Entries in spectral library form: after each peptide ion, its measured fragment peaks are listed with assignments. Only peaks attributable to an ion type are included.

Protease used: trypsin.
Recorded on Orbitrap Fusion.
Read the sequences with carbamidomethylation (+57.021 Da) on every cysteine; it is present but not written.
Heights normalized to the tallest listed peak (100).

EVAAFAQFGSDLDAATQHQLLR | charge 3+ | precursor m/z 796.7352
175.117 50 y1
191.116 25 internal AF-CO
200.103 16 internal AQ
201.122 90 a2
219.112 20 internal AF
229.117 67 b2
282.143 74 b3-H2O
290.148 49 internal AAF
300.154 27 b3
325.188 16 y5-NH3²⁺
353.181 24 b4-H2O
371.189 23 b4
401.285 21 y3
666.401 23 y5
762.892 19 y14²⁺
836.411 32 y15²⁺
895.513 24 y7
935.965 26 y17²⁺
966.533 58 y8
1037.578 73 y9
1152.612 100 y10
Confidence in the match: near certain, 99%

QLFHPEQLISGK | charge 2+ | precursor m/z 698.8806
101.071 12 a1
110.071 92 Imm-H
120.080 38 Imm-F
129.102 65 y1-H2O
130.086 17 y1-NH3
147.112 47 y1
186.123 14 y2-H2O
204.133 61 y2
214.154 42 a2
224.138 20 b2-H2O
242.148 33 b2
257.138 20 internal FH-CO
285.133 20 internal FH
291.164 100 y3
355.159 20 internal PEQ
371.205 19 b3-H2O
389.217 18 b3
404.249 22 y4
431.712 16 b7-H2O²⁺
468.244 35 internal PEQL
504.776 22 y9²⁺
508.264 21 b4-H2O
509.247 28 b4-NH3
526.269 11 b4
581.324 8 internal PEQLI
689.873 33 prec-H2O²⁺
690.369 51 prec-NH3²⁺
863.401 19 b7-NH3
871.481 83 y8
976.478 23 b8-NH3
1008.541 27 y9
1089.571 8 b9-NH3
1155.605 16 y10
Confidence in the match: near certain, 99%

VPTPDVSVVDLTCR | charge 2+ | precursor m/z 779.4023
169.133 26 a2
171.112 18 internal PT-CO
175.118 16 y1
185.092 8 internal PD-CO
197.128 43 b2
199.107 33 internal PT
201.123 9 internal DL-CO
213.086 33 internal PD
229.118 10 internal DL
298.175 25 b3
312.155 27 internal PDV
436.197 7 y3
510.258 6 b5
549.281 41 y4
630.813 33 y11²⁺
664.308 25 y5
672.337 9 y12-H2O²⁺
681.337 6 y12²⁺
763.375 39 y6
862.439 22 y7
949.475 59 y8
1048.544 32 y9
1163.564 20 y10
1260.623 100 y11
1361.671 31 y12
Confidence in the match: near certain, 99%

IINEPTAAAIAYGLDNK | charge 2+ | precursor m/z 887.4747
129.102 18 y1-H2O
147.112 11 y1
171.113 7 internal GL
199.180 65 a2
216.098 28 internal NE-CO
226.083 26 internal NE-H2O
227.175 58 b2
228.134 10 internal IN
244.093 41 internal NE
261.156 31 y2
341.146 8 internal NEP
341.182 12 internal PTAA
341.217 69 b3
357.174 23 internal INE
376.183 9 y3
412.218 23 internal PTAAA
470.257 9 b4
525.305 9 internal PTAAAI
546.290 29 y5
709.353 47 y6
780.386 54 y7
893.468 20 y8
964.509 36 y9
1035.547 21 y10
1106.574 10 y11
1107.571 10 y11 13C
1207.637 8 y12
1287.667 10 y13-NH3
1304.683 100 y13
1547.756 10 y15
Confidence in the match: near certain, 99%

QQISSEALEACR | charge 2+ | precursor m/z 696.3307
101.071 19 a1
175.118 29 y1
201.123 20 internal IS
239.112 70 b2-H2O
240.096 65 b2-NH3
257.123 59 b2
406.185 31 y3
535.226 22 y4
648.305 25 y5
687.325 100 prec-H2O²⁺
687.817 31 prec-NH3²⁺
719.342 67 y6
935.412 51 y8
1022.447 82 y9
1135.516 25 y10
1136.528 30 y10 13C
Confidence in the match: near certain, 99%

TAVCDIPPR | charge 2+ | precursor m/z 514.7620
72.081 60 Imm-V
74.061 8 a1
86.097 100 Imm-L/I
143.117 14 internal AV-CO
145.097 23 a2
155.081 4 b2-H2O
158.092 4 y1-NH3
171.113 9 internal AV
173.092 25 b2
175.119 18 y1
201.123 13 internal DI-CO
229.119 4 internal DI
272.169 4 y2
276.066 4 internal CD
369.226 21 y3
482.308 12 y4
757.362 12 b7
Confidence in the match: near certain, 99%